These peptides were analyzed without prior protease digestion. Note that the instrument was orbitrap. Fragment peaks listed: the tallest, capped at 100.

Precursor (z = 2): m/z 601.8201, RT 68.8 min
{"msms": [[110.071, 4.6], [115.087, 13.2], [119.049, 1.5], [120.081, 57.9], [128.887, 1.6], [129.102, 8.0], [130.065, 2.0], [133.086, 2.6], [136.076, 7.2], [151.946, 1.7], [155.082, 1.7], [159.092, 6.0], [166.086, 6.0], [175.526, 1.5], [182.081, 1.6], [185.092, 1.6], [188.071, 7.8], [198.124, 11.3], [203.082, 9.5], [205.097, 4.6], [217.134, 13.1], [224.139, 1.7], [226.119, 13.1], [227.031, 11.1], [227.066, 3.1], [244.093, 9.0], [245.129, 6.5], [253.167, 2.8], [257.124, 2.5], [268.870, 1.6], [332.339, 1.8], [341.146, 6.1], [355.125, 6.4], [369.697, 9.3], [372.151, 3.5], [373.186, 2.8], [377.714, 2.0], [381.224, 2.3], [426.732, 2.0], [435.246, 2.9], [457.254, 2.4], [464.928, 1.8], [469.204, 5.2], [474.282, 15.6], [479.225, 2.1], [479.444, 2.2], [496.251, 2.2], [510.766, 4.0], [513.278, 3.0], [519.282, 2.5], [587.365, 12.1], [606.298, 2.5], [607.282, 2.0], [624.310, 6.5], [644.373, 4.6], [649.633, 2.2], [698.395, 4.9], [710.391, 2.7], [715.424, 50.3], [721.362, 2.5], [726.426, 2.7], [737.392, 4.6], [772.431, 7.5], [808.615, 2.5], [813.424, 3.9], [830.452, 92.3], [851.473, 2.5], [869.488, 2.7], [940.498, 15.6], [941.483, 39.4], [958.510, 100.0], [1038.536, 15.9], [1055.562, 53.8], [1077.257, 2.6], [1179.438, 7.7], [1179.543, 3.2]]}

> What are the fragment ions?
205.097 (y1), 474.282 (y3), 587.365 (y4), 715.424 (y5), 830.452 (y6), 958.510 (y7), 1055.562 (y8), 245.129 (b2), 373.186 (b3), 457.254 (y3-NH3), 698.395 (y5-NH3), 813.424 (y6-NH3), 940.498 (y7-H2O), 941.483 (y7-NH3), 1038.536 (y8-NH3), 519.282 (y8-H2O++), 217.134 (a2), 198.124 (int PQ-CO), 226.119 (int PQ), 244.093 (int QD), 341.146 (int PQD), 372.151 (int QDQ), 469.204 (int PQDQ), 513.278 (int DQIR), 120.081 (imm F), 159.092 (imm W)

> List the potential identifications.
FPQDQIRLW (0.99)

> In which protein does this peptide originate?
Ubiquitin carboxyl-terminal hydrolase 7 (USP7, Q93009), residues 615 to 623.

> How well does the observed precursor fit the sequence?
Referenced to the computed m/z of 601.8195, the error is +1.0 ppm.

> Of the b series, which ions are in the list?
b2 and b3.